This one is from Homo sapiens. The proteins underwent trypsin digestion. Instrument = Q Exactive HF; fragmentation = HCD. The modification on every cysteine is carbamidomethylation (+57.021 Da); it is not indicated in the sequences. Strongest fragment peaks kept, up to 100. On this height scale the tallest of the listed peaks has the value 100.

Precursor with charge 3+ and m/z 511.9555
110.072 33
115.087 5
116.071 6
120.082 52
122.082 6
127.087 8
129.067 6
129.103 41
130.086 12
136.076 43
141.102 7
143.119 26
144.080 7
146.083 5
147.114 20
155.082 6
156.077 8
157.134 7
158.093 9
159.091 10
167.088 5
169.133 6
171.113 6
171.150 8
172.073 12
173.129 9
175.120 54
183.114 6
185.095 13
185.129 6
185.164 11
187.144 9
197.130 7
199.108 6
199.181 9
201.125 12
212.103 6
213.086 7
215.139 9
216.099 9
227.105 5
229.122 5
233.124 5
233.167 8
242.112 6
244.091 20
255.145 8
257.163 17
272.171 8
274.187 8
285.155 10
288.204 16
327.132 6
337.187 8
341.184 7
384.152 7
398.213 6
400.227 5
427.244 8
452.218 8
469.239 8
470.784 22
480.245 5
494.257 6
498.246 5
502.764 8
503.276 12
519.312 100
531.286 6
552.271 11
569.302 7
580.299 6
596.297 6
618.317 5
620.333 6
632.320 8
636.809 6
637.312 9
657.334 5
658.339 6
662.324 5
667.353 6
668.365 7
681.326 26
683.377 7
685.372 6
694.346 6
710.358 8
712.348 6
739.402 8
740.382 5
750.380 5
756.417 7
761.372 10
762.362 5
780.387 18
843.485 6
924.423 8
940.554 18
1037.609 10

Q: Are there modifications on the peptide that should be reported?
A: None to report.

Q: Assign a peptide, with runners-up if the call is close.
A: DPNGLPPEAQKIVR
Conf.: 99%

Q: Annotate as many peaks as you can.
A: 519.31 y9^2, 175.12 y1, 470.78 y8^2, 940.55 y8, 257.16 y2-NH3, 185.10 a2, 1037.61 y9, 285.16 internal-NGL, 158.09 y1-NH3, 274.19 y2, 384.15 b4, 213.09 b2, 327.13 b3